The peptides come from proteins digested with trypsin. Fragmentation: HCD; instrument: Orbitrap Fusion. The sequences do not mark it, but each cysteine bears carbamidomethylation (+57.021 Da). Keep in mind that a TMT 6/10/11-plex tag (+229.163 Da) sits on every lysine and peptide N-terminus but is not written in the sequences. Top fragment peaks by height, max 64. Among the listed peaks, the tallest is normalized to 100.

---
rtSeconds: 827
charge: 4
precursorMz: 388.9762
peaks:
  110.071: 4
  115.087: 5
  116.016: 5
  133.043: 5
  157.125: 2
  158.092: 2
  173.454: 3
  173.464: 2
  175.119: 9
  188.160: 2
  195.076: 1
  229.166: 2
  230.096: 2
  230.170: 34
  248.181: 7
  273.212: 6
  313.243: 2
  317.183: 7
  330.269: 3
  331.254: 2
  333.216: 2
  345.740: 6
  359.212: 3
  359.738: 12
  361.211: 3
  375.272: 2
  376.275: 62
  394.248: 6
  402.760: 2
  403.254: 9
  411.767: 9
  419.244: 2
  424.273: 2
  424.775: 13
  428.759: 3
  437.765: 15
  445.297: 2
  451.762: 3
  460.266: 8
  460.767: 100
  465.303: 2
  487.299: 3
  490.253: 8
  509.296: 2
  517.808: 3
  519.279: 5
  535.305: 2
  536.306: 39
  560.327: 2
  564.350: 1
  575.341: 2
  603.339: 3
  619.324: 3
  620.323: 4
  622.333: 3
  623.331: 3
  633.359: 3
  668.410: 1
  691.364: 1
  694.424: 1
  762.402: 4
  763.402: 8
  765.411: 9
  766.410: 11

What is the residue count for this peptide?
Residue count: 7.

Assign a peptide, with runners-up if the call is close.
MKSDPCK
Estimated confidence: 0.99

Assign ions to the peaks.
y(1) = 376.28, y(2) = 536.31, y(3) = 633.36, y(3)(2+) = 317.18, b(1) = 361.21, b(2)(2+) = 359.74, b(3)(2+) = 403.25, b(4)(2+) = 460.77, b(5)(2+) = 509.30, y(2)-NH3 = 519.28, b(3)-H2O(2+) = 394.25, b(4)-H2O(2+) = 451.76, a(1) = 333.22, internal KS = 445.30, internal KSD = 560.33, immonium C(cam) = 133.04, intact tag = 230.17

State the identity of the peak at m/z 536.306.
The peak at m/z 536.306 is y(2): the last 2 residues (CK), charge 1+.

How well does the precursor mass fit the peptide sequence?
m/z calculated: 388.9753. Resulting error: +2.3 ppm.

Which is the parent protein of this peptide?
A-kinase anchor protein 4 (AKAP4, Q5JQC9), residues 482 to 488.